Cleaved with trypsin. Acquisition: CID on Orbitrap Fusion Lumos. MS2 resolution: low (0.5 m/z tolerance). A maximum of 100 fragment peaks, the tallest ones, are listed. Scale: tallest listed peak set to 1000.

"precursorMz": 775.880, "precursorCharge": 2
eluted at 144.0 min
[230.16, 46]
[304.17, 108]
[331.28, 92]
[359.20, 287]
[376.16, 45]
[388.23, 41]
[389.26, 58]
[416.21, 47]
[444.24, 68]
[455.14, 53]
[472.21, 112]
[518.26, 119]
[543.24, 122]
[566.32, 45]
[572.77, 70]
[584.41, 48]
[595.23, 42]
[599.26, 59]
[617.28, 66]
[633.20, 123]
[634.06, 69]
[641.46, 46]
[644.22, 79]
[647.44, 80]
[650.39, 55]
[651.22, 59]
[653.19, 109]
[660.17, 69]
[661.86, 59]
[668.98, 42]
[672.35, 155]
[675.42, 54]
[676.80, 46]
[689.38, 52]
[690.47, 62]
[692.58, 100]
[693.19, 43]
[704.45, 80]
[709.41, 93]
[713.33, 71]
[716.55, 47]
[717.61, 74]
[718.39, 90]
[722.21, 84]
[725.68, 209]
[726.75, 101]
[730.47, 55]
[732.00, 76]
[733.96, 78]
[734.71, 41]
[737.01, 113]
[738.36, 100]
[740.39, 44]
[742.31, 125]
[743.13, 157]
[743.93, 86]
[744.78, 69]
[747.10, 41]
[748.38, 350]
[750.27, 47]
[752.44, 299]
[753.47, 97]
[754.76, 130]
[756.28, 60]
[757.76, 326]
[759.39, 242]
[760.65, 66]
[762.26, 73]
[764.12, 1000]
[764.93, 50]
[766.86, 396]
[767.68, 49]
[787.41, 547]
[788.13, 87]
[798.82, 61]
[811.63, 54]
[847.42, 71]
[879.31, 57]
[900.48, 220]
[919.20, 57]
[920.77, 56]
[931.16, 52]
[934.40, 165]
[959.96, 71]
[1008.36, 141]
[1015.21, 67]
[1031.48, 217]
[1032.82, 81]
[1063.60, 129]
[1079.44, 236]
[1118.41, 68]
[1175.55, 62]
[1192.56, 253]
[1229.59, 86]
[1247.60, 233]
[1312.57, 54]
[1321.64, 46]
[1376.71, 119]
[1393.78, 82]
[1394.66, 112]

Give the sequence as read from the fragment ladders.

For the precursor at m/z 775.880 in charge state 2+, the neutral mass is 1549.745 Da.

In the y series, reading runs from the C-terminus and begins at water plus a proton (19.018):
y2 304.17: +285.15 = tentatively E + R, or V + W, order unknown
y 651.22: +347.05 = a stretch of undetermined residues
y 764.12: +112.90 = L/I
y 879.31: +115.19 = D
y 1008.36: +129.05 = E
y 1079.44: +71.08 = A
y 1192.56: +113.12 = L/I
The gap from the last y ion to the whole peptide (MH+) is 358.19, which corresponds to E with the terminal +229.16

Series: b; read from: N-terminus; start: a proton (1.007):
b1 359.20: +358.19 = E with the terminal +229.16
b2 472.21: +113.01 = L/I
b3 543.24: +71.03 = A
b4 672.35: +129.11 = E
b5 787.41: +115.06 = D
b6 900.48: +113.07 = L/I
b7 1031.48: +131.00 = M
b8 1118.41: +86.93 = S
b9 1247.60: +129.19 = E
b10 1376.71: +129.11 = E
End of the b ladder to MH+ - H2O: 156.03 = R

[TMT6plex]-ELAEDIMSEER is the matched peptide, and its calculated mass is 1549.750 Da. Caveat: nothing in these steps tells L from I.

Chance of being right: 99%
Interpreted peaks:
ion	m/z
y6	764.12
b5	787.41
precursor-H2O++	766.86
b1	359.20
y10	1192.56
a5	759.39
y9	1079.44
b9	1247.60
b6	900.48
b7	1031.48
b4	672.35
y8	1008.36
y5-H2O	633.20
b3	543.24
b10	1376.71
b2	472.21
y2	304.17
a1	331.28
b9-H2O	1229.59
a2	444.24
b8	1118.41
y10-NH3	1175.55
y5	651.22
y7	879.31
y6 isotope	764.93
y3-NH3	416.21